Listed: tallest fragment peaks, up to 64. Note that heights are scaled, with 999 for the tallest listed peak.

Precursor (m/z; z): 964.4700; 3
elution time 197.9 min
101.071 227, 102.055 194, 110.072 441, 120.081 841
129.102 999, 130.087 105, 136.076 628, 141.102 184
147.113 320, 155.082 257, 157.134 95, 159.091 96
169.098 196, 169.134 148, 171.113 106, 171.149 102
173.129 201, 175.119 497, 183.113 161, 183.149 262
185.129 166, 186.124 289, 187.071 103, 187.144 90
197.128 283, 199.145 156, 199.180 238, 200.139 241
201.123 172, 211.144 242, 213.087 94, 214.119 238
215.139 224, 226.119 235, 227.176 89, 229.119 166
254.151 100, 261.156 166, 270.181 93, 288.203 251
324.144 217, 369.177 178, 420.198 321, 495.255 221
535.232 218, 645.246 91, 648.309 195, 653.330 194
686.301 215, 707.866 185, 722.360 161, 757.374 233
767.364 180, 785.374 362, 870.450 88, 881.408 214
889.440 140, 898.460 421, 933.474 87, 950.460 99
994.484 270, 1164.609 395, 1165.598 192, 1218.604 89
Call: HWTNFVITENAN[+0.9840]DAIGILNNSASFNK
Probability correct: 50%
Alternative assignments: HWTNFVITEN[+0.9840]ANDAIGILNNSASFNK, probability 40%
Protein: NF-kappa-B-repressing factor (NKRF, O15226)
Ions assigned for the first candidate: 147.113 = y1 +K, 261.156 = y2 +N, 495.255 = y4 +SF, 653.330 = y6 +SA, 767.364 = y7 +N, 881.408 = y8 +N, 994.484 = y9 +L, 1164.609 = y11 +GI, 324.144 = b2 +HW, 686.301 = b5 +TNF, 785.374 = b6 +V, 898.460 = b7 +I, 129.102 = y1-H2O, 130.087 = y1-NH3, 648.309 = b11-H2O++, 757.374 = a6, 102.055 = immonium E, 110.072 = immonium H, 120.081 = immonium F, 159.091 = immonium W

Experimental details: The sample under study is from Homo sapiens. Experimental condition: material: peripheral blood mononuclear cells; treatment: inflammatory stimulation; extract: nuclear proteins; method: Q Exactive LC-MS/MS. The protease here was trypsin. Fragmentation method: HCD.